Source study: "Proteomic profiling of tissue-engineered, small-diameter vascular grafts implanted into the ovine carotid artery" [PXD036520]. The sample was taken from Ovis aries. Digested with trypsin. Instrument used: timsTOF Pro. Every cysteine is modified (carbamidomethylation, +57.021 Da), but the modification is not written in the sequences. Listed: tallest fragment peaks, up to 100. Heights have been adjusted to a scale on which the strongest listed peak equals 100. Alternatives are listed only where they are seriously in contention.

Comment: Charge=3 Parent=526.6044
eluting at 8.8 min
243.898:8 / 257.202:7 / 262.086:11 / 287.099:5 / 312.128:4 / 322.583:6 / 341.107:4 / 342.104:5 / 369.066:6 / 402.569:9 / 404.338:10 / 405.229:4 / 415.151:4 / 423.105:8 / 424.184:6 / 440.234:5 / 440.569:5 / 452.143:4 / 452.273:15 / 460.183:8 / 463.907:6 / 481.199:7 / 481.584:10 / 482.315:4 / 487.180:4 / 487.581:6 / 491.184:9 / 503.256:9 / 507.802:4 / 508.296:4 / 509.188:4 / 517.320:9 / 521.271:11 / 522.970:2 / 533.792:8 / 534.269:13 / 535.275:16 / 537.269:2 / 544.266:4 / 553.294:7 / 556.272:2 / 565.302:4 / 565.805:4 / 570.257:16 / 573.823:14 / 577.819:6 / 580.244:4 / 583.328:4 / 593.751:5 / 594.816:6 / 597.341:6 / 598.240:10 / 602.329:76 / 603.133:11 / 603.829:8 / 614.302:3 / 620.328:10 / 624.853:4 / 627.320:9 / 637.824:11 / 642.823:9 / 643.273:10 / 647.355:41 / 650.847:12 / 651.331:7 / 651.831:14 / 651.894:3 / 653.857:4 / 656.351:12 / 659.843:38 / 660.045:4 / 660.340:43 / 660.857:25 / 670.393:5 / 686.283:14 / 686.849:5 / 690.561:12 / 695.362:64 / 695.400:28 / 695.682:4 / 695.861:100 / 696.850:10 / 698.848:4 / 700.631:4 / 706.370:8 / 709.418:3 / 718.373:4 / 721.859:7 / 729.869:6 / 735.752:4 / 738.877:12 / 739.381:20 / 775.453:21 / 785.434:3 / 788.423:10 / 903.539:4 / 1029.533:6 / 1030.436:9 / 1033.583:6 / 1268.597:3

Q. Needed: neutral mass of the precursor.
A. Take the m/z, subtract 1.00728, multiply what remains by 3, and you get 1576.791 Da.

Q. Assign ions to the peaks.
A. DGN internal at 287.10, y3 at 405.23, y11 3+ at 440.23, y11 3+ isotope at 440.57, y7 2+ at 452.27, y12 3+ at 463.91, y4 at 534.27, y9-NH3 2+ at 565.30, y9-NH3 2+ isotope at 565.81, y9 2+ at 573.82, y10 2+ at 602.33, y5 at 647.36, y11-H2O 2+ at 650.85, y11-NH3 2+ at 651.33, y11 2+ at 659.84, y11 2+ isotope at 660.34, y12-NH3 2+ at 686.85, y12 2+ at 695.36, y12 2+ isotope at 695.86, y13-H2O 2+ at 729.87, y13 2+ at 738.88, y13 2+ isotope at 739.38, y6 at 775.45, y7 at 903.54

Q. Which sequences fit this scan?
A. TSADGNEKKIEMVR (confidence 0.99)